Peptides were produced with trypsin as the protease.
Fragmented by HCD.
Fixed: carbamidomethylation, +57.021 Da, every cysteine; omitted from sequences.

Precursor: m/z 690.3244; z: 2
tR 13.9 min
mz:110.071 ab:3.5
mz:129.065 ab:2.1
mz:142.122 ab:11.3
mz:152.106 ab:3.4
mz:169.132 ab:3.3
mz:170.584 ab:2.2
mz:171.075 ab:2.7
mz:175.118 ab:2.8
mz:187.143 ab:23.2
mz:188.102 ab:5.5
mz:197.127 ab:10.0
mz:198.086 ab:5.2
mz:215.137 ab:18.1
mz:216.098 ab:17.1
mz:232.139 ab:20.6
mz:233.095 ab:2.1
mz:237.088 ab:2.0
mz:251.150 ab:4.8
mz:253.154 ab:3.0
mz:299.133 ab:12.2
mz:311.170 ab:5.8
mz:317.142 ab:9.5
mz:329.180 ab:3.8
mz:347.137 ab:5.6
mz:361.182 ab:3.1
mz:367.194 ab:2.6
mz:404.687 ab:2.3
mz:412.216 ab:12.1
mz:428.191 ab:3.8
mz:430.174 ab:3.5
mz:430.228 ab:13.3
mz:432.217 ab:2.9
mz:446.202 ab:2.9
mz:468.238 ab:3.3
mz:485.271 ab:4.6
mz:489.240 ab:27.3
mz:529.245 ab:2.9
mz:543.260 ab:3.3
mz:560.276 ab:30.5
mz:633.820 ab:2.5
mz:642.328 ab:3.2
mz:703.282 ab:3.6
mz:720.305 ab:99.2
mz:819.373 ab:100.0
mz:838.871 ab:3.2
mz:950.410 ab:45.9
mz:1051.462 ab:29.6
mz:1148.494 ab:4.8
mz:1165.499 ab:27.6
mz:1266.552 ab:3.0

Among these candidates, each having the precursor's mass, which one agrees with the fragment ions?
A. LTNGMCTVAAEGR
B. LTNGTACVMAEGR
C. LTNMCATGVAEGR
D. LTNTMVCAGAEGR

Result: D, LTNTMVCAGAEGR. The counts of b and y ions that match are 10 for A, 10 for B, 10 for C and 16 for D.

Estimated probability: 0.99
Peak labels: 819.37 = y(8) | 720.31 = y(7) | 950.41 = y(9) | 560.28 = y(6) | 1051.46 = y(10) | 1165.50 = y(11) | 489.24 = y(5) | 187.14 = a(2) | 232.14 = y(2) | 215.14 = b(2) | 216.10 = int. TN | 430.23 = b(4) | 299.13 = int. TNT-H2O | 412.22 = b(4)-H2O | 197.13 = b(2)-H2O | 317.14 = int. TNT | 311.17 = b(3)-H2O | 347.14 = int. NTM | 188.10 = int. TN-CO | 198.09 = int. TN-H2O | 1148.49 = b(11) | 329.18 = b(3) | 703.28 = y(7)-NH3 | 543.26 = b(5)-H2O | 642.33 = b(6)-H2O | 361.18 = y(3) | 1266.55 = y(12) | 446.20 = int. NTMV | 432.22 = y(4) | 175.12 = y(1) | 129.07 = int. AG | 233.10 = int. TM